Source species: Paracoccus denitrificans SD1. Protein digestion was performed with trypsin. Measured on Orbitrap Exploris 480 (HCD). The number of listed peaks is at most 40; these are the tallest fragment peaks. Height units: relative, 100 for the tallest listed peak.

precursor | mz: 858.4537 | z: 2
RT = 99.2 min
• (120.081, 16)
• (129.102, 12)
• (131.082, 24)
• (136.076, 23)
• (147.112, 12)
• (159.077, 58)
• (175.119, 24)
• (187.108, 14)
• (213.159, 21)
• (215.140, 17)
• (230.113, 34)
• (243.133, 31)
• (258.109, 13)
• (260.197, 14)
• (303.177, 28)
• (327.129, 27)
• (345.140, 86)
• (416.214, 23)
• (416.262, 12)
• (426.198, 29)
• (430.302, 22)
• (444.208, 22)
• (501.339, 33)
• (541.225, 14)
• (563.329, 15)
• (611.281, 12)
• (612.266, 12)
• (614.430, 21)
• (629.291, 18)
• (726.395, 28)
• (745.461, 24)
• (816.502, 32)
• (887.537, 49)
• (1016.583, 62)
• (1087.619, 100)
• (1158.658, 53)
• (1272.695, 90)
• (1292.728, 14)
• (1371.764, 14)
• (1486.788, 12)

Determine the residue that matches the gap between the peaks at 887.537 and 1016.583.
They sit 129.046 apart, and that matches glutamate (E) (residue mass 129.043).

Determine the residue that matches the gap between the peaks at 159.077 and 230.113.
Gap 71.036: alanine (A), residue mass 71.037.

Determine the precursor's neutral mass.
Result 1714.893 Da; calc: (m/z − 1.00728) × 2.

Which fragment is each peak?
147.112 → y1
260.197 → y2
430.302 → y4
501.339 → y5
614.430 → y6
745.461 → y7
816.502 → y8
887.537 → y9
1016.583 → y10
1087.619 → y11
1158.658 → y12
1272.695 → y13
1371.764 → y14
1486.788 → y15
159.077 → b2
230.113 → b3
345.140 → b4
444.208 → b5
629.291 → b7
129.102 → y1-18
327.129 → b4-18
426.198 → b5-18
541.225 → b6-17
611.281 → b7-18
612.266 → b7-17
131.082 → a2
416.214 → a5
258.109 → int AAD

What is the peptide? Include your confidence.
SAADVNAAEAAMLAGLLK
Confidence in the match: 0.99

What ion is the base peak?
You are looking at y11 at m/z 1087.619, which corresponds to the last 11 residues (AEAAMLAGLLK), charge 1+.